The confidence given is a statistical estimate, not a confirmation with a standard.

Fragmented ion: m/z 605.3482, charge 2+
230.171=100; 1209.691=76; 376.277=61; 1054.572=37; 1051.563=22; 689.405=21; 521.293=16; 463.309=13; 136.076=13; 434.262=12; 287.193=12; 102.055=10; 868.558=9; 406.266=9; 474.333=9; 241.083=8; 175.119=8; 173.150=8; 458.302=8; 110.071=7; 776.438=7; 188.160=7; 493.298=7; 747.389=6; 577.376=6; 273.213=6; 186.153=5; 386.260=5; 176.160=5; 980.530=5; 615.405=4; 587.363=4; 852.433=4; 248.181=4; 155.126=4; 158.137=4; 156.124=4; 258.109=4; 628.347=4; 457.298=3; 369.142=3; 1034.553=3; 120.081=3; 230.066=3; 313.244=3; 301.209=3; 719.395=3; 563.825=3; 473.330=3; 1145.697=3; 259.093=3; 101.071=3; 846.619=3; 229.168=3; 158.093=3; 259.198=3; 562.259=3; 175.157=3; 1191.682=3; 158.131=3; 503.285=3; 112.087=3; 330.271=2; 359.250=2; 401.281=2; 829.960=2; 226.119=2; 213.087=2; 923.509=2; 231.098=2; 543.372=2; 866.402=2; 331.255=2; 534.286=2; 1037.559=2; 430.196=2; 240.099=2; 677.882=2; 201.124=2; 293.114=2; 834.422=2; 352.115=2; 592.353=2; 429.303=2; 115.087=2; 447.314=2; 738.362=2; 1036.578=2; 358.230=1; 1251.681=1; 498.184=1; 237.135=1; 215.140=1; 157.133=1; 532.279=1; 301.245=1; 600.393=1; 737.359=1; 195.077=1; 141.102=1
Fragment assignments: y1 +K[TMT6plex] = 376.277, y2 +S = 463.309, y3 +E = 592.353, y4 +P = 689.405, y5 +S = 776.438, y6 +F = 923.509, b1 +[TMT6plex]-G = 287.193, b2 +F = 434.262, b3 +S = 521.293, b5 +PE = 747.389, b6 +S = 834.422, y1-NH3 = 359.250, b3-H2O = 503.285, a1 = 259.198, a2 = 406.266, a3 = 493.298, a5 = 719.395, prec = 1209.691, immonium E = 102.055, immonium F = 120.081, tag ion = 230.171
Likeliest peptide: [TMT6plex]-GFSPESK[TMT6plex] (confident)
Modifications: a TMT 6/10/11-plex tag on the N-terminus and a TMT 6/10/11-plex tag on K7
Monoisotopic mass: 1208.6807 Da
Cleavages seen: 6 of 6
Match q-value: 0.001
From protein: Ubiquitin carboxyl-terminal hydrolase BAP1 (BAP1, Q92560)
Location: 121-127
Order not shown by the fragments: none

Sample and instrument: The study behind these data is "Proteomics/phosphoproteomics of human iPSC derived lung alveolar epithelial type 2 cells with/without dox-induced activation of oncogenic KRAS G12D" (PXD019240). Biological source: Homo sapiens. The sample: strain: iPSC line with NKX2-1 GFP and SFTPC tdTomato reporters; material: iPSC-derived alveolar epithelial type 2 cells; genotype: doxycycline-inducible KRAS G12D in AAVS1; extract: whole proteome; tmt mix: doxycycline vs vehicle. Digestion: trypsin. Tandem mass spectra were obtained on Q Exactive HF-X. Fragment m/z values are singly charged equivalents where a charge could be assigned, and as recorded otherwise.